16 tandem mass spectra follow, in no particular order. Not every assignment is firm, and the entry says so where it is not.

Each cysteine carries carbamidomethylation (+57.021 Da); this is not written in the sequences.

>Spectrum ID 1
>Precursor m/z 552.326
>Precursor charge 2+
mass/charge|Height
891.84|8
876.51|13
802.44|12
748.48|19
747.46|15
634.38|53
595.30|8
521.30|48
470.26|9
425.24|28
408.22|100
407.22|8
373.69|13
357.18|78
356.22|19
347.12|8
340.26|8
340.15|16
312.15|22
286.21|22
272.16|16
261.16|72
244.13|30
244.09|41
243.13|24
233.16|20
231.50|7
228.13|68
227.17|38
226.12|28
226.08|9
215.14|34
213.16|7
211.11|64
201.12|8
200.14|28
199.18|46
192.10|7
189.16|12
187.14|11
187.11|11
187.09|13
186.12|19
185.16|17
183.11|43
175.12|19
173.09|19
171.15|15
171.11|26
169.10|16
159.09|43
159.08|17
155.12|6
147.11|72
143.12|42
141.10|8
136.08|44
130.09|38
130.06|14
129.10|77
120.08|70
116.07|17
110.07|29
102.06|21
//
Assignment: none found
Measured neutral mass: 1102.637 Da

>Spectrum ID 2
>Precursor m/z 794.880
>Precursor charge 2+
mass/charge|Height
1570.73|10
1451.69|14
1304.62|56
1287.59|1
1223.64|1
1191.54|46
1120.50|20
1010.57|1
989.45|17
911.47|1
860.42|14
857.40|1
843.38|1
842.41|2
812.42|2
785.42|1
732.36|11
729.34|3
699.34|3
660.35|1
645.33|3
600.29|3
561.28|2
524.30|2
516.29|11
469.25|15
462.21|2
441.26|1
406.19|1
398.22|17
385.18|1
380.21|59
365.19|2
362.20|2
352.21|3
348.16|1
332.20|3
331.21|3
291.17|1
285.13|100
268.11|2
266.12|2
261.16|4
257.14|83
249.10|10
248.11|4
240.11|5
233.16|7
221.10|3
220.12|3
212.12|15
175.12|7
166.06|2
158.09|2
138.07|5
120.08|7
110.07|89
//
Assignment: no confident match
Measured neutral mass: 1587.745 Da

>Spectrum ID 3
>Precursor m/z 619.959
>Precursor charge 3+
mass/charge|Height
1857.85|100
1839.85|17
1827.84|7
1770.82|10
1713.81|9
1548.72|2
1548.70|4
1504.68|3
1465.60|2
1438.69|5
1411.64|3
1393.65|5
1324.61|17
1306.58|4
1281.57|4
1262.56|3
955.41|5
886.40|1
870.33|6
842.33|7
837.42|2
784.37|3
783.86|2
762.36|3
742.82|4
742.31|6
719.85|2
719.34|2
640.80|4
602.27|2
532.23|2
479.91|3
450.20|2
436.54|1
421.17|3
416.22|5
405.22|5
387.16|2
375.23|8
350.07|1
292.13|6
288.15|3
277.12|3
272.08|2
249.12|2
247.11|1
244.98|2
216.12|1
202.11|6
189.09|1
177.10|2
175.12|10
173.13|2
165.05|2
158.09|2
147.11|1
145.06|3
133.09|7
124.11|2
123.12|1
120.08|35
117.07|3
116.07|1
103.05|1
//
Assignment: unassigned
Measured neutral mass: 1856.855 Da

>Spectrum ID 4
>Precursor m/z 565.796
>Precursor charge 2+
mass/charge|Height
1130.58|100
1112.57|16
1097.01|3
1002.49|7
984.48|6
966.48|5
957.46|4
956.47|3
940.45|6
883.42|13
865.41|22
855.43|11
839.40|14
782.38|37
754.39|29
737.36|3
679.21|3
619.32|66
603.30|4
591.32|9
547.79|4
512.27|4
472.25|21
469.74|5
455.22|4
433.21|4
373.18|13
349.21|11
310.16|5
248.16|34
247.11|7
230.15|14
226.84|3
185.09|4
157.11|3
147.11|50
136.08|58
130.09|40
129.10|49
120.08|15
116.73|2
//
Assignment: unidentified
Measured neutral mass: 1129.577 Da

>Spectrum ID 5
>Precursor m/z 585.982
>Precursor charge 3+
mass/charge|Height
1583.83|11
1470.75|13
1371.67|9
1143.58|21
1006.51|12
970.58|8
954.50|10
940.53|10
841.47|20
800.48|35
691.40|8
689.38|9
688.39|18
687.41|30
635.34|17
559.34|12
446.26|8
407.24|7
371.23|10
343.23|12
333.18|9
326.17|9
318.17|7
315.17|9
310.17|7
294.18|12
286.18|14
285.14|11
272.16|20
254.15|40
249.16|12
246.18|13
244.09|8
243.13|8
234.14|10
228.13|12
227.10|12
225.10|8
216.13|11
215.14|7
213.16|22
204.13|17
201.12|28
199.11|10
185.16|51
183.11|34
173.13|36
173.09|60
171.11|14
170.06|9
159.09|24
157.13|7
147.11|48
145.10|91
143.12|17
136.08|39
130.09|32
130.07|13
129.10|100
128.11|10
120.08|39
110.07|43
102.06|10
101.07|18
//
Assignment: TALVLDHFNEE(+14.02)INVK (40%) or TALVLDHFNE(+14.02)EINVK (40%) or something unlisted (20%)
Measured neutral mass: 1754.924 Da
Annotation (first sequence):
y1: 147.11
y2: 246.18
y8: 1006.51
y9: 1143.58
y12: 1470.75
y13: 1583.83
b2: 173.09
b3: 286.18
y1-H2O: 129.10
y1-NH3: 130.09
a2: 145.10
imm E: 102.06
imm H: 110.07
imm F: 120.08

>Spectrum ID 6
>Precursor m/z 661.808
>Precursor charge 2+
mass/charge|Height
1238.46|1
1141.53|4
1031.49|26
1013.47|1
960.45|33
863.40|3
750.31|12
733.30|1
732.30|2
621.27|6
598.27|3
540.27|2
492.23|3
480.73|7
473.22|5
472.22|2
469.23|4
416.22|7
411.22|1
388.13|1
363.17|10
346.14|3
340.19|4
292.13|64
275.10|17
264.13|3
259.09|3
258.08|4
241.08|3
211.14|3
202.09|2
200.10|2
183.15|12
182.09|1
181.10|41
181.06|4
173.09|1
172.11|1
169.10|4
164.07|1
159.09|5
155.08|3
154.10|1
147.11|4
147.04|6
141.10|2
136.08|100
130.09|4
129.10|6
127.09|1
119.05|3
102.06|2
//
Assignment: not identified
Measured neutral mass: 1321.601 Da

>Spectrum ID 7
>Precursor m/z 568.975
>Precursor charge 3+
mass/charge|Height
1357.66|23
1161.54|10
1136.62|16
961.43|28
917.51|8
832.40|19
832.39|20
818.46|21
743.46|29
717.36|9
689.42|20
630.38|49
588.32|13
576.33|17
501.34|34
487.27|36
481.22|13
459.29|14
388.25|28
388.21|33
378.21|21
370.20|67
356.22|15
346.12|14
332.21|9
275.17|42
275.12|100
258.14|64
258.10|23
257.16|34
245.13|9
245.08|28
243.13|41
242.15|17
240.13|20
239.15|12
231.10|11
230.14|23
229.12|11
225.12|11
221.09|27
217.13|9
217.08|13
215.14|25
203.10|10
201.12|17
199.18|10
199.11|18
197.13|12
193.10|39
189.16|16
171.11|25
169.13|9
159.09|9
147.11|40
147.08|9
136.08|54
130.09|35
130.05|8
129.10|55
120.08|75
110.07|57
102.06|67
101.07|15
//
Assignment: EEIMRQRMELLQK at M+1 (85%) or EIEMRQRMELLQK at M+1 (5%)
Matched intensity: 30%
Measured neutral mass: 1703.903 Da (M+1 peak)
Annotation (first sequence):
y1: 147.11
y2: 275.17
y3: 388.25
y4: 501.34
y5: 630.38
y7: 917.51
y1-H2O: 129.10
y1-NH3: 130.09
y2-H2O: 257.16
y2-NH3: 258.14
a1: 102.06
a2: 231.10
internal ELL: 356.22
imm Q: 101.07

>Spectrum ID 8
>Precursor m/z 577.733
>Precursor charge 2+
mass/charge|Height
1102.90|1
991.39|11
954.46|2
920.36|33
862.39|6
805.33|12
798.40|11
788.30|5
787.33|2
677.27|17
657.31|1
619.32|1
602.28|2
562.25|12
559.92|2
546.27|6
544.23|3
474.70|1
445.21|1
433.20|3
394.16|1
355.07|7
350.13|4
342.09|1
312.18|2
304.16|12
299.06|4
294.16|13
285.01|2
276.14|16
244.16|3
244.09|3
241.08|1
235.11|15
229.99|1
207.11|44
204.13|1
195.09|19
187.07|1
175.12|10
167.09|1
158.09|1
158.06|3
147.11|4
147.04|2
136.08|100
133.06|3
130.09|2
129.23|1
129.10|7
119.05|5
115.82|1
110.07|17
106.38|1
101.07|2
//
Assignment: unknown
Measured neutral mass: 1153.451 Da

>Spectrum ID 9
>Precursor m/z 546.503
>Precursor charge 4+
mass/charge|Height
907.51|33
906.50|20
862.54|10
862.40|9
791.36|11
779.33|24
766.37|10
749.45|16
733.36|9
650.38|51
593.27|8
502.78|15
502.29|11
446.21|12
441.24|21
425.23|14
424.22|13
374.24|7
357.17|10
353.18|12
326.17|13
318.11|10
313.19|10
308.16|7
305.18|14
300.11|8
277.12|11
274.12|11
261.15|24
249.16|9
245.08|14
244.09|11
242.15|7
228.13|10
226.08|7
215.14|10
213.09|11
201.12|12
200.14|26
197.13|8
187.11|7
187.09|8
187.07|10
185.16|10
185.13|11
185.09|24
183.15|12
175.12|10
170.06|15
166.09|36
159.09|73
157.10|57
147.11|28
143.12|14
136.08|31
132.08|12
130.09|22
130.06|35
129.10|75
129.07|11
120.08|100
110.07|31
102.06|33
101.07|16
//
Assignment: KMGQ(+0.98)FADWENLEQYHSAK (85%) or something unlisted (15%)
Matched intensity: 45%
Measured neutral mass: 2181.983 Da
Annotation:
y1: 147.11
y3: 305.18
y6: 733.36
y7: 862.40
b4: 446.21
b5: 593.27
b7: 779.33
y1-H2O: 129.10
y1-NH3: 130.09
y2-H2O: 200.14
y2-NH3: 201.12
y4-H2O: 424.22
internal MGQ(+0.98): 318.11
internal ENL: 357.17
imm Q: 101.07
imm E: 102.06
imm H: 110.07
imm F: 120.08
imm Y: 136.08
imm W: 159.09

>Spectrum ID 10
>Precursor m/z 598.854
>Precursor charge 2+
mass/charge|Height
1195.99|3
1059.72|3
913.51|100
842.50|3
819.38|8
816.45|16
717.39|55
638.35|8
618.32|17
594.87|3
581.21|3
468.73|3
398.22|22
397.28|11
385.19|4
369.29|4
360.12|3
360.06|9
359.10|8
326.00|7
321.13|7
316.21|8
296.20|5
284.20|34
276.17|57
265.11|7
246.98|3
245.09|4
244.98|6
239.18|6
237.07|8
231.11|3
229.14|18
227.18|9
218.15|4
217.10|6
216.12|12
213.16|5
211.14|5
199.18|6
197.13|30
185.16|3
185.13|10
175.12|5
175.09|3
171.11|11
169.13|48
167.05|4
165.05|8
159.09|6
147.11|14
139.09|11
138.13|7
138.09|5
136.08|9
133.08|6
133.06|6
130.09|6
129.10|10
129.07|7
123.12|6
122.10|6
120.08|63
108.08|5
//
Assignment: LGLPVVNLN(+0.98)TR (85%) or LGLPVVN(+0.98)LNTR (10%)
Matched intensity: 37%
Measured neutral mass: 1195.693 Da
Annotation (first sequence):
y1: 175.12
y2: 276.17
y5: 618.32
y6: 717.39
y8: 913.51
b2: 171.11
b3: 284.20
internal PVV: 296.20
internal PVVNLN(+0.98): 638.35

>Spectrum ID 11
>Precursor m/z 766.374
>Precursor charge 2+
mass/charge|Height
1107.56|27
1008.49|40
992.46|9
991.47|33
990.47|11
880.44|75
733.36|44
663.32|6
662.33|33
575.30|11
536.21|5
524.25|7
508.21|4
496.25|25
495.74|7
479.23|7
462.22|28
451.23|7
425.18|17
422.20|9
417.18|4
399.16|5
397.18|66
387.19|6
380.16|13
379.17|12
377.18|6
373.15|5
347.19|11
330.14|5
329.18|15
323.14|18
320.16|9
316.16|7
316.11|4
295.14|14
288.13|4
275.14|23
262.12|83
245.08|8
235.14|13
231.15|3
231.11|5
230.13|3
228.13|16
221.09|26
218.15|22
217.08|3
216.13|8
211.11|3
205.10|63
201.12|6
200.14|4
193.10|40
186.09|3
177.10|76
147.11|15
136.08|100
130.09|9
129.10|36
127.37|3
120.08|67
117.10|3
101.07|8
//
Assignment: no confident match
Measured neutral mass: 1530.733 Da

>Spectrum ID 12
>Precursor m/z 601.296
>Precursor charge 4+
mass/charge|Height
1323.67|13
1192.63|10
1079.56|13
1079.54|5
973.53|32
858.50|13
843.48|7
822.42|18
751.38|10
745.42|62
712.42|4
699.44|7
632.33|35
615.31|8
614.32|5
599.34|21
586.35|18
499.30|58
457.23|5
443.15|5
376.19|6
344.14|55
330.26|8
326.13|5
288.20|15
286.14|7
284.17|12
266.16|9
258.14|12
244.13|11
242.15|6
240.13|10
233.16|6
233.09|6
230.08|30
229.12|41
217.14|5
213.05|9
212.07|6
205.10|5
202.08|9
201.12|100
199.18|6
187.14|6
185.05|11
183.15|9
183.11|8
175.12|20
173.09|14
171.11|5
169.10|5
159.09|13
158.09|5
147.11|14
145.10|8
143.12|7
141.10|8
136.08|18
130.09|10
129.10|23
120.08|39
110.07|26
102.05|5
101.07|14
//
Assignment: no peptide assigned
Measured neutral mass: 2401.155 Da

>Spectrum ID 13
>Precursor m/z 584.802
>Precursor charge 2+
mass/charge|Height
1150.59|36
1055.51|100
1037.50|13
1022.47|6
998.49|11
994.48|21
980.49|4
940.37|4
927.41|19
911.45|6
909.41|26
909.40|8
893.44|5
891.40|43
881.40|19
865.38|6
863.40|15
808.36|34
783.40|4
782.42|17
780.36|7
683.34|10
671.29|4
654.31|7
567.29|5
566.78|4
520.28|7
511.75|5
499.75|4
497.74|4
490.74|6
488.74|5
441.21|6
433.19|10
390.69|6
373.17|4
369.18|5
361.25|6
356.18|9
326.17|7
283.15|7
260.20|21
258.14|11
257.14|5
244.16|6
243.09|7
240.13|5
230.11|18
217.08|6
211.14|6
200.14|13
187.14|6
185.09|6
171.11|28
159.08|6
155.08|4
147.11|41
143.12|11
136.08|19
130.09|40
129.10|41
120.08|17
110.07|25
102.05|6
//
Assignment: no peptide assigned
Measured neutral mass: 1167.589 Da

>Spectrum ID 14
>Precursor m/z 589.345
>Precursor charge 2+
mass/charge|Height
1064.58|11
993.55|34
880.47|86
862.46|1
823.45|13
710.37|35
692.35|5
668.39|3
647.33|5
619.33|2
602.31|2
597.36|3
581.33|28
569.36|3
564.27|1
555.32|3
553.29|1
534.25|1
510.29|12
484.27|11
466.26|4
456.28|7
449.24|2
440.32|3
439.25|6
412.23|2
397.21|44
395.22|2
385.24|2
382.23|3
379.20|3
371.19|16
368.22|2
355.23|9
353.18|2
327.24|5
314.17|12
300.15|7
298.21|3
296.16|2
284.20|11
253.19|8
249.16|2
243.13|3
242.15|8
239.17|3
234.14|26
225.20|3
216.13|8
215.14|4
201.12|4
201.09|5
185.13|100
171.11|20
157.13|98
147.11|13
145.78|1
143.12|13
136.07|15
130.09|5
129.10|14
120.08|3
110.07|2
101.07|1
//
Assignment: unidentified
Measured neutral mass: 1176.675 Da

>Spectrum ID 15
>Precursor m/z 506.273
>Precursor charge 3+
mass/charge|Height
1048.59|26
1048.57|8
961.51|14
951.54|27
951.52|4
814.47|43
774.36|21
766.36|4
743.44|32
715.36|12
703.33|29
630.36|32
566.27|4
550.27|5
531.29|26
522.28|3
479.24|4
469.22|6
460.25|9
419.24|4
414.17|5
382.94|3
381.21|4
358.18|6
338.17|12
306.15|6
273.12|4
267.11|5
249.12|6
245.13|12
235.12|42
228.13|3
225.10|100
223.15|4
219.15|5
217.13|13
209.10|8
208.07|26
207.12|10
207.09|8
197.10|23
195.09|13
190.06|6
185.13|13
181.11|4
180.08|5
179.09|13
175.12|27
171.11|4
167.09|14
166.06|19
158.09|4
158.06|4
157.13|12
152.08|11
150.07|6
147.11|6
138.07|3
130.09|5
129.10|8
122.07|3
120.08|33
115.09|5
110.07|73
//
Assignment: unknown
Measured neutral mass: 1515.797 Da

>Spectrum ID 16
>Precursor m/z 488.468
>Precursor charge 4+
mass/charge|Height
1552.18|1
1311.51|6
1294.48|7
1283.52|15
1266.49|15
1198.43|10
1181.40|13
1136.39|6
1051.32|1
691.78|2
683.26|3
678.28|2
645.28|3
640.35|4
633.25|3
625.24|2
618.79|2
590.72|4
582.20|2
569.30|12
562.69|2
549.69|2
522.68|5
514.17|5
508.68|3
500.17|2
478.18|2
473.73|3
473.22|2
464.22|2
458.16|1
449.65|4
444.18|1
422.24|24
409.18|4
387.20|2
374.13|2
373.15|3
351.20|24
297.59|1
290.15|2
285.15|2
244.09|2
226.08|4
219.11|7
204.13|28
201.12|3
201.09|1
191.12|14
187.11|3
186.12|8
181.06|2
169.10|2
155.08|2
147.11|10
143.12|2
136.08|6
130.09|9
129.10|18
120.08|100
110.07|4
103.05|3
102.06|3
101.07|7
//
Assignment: QDFAEATNEPGLAFAFGK, carrying a calcium ion in place of two protons (+37.947 Da) at an undetermined site (90%)
Measured neutral mass: 1949.843 Da
Annotation:
y1: 147.11
y2: 204.13
y3: 351.20
y4: 422.24
y5: 569.30
y5^2: 285.15
y6: 640.35
y12^2: 645.28
b2: 244.09
b11: 1198.43
b12: 1311.51
y1-H2O: 129.10
y1-NH3: 130.09
y2-H2O: 186.12
y2-NH3: 187.11
b2-H2O: 226.08
b3-H2O: 373.15
b3-NH3: 374.13
b4-H2O: 444.18
b11-NH3: 1181.40
b12-NH3: 1294.48
a1: 101.07
a12: 1283.52
internal PG: 155.08
internal FA-CO: 191.12
internal AE: 201.09
internal FA: 219.11
internal AFA: 290.15
imm E: 102.06
imm F: 120.08

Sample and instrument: Sample from Saccharomycopsis capsularis. The study asks whether the conserved tRNA-Leu(CAG) gene in Saccharomycopsis yeasts causes CUG codons to be read as leucine as well as serine, especially during meiosis and sporulation. This dataset holds label-free proteomics of sporulating Saccharomycopsis capsularis CBS5638 cultures, processed either as column-fractionated peptides or as whole cell lysates. The aim is to detect which amino acid is found at CUG codon sites. Proteins were proteolysed with trypsin. Measured on Q Exactive. Processing: isotope clusters collapsed and converted to charge 1; other peaks left as measured.